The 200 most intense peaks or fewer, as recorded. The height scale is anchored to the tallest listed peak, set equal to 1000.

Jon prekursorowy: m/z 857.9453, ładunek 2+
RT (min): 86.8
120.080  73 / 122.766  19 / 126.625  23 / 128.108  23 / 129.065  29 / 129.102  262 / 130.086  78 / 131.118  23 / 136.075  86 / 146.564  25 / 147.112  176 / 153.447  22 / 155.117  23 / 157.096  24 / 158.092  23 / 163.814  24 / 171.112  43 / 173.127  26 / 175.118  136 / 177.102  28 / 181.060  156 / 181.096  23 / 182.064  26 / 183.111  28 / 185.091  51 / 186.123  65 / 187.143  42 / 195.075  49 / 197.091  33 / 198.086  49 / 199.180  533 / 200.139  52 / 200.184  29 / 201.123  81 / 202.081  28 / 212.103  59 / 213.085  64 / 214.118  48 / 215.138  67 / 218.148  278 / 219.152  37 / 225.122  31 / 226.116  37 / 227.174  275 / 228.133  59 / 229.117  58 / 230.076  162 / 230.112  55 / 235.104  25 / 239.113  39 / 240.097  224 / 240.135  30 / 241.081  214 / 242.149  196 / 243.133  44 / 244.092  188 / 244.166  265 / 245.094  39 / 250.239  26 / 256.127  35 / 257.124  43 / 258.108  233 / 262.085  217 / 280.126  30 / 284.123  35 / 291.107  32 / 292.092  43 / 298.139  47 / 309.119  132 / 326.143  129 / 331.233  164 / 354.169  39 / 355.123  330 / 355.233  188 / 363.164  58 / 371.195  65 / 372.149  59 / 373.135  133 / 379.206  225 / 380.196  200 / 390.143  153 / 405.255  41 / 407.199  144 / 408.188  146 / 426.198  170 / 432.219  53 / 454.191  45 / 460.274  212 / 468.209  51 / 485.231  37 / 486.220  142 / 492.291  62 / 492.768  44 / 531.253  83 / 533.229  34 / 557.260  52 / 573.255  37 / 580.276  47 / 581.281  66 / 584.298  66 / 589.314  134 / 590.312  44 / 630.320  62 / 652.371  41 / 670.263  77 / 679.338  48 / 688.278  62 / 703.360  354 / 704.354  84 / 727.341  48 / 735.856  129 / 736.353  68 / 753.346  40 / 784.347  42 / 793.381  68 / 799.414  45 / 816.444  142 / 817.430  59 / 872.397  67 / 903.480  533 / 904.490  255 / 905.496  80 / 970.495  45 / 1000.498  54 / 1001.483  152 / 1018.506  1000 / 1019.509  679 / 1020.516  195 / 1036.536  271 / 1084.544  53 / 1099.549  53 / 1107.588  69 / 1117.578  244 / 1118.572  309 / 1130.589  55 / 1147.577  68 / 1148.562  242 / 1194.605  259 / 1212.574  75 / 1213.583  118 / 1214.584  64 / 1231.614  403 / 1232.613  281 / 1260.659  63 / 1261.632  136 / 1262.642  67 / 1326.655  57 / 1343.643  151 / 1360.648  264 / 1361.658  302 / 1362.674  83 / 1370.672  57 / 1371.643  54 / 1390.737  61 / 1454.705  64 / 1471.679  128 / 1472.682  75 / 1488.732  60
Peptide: LLQENVDSLNEEIAK (confident)
Formula: C73H123N19O28
Matched intensity: 60%
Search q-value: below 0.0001
Order taken from the database: none
What each peak is: y1-H2O 129.102, y1-NH3 130.086, y1 147.112, int. NV-CO 186.123, a2 199.180, y2-H2O 200.139, a2 isotope 200.184, y2-NH3 201.123, int. NV 214.118, int. EI-CO 215.138, y2 218.148, y2 isotope 219.152, int. EI-H2O 225.122, b2 227.174, int. LN 228.133, int. QE-CO 230.112, int. QE-H2O 240.097, int. LQ 242.149, int. EI 243.133, int. EN 244.092, int. EN isotope 245.094, int. QE 258.108, y3 331.233, int. NEE-H2O 355.123, b3 355.233, int. QEN 372.149, int. NEE 373.135, y4 460.274, int. LQEN 485.231, int. LNEE 486.220, b5-NH3 581.281, y5 589.314, y5 isotope 590.312, y6 703.360, y13-H2O++ 735.856, y13-H2O++ isotope 736.353, y7-NH3 799.414, y7 816.444, y8 903.480, y8 isotope 904.490, y8 2nd isotope 905.496, y9-H2O 1000.498, y9-NH3 1001.483, y9 1018.506, y9 isotope 1019.509, y9 2nd isotope 1020.516, y10-H2O 1099.549, y10 1117.578, y10 isotope 1118.572, y11-H2O 1213.583, y11-H2O isotope 1214.584, y11 1231.614, y11 isotope 1232.613, y12-NH3 1343.643, y12 1360.648, y12 isotope 1361.658, y13-NH3 1471.679, y13-NH3 isotope 1472.682, y13 1488.732

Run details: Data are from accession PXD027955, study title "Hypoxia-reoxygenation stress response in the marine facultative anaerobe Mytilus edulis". The biological source of the sample is Mytilus edulis. Protease used: trypsin. The measurements were made on Q Exactive.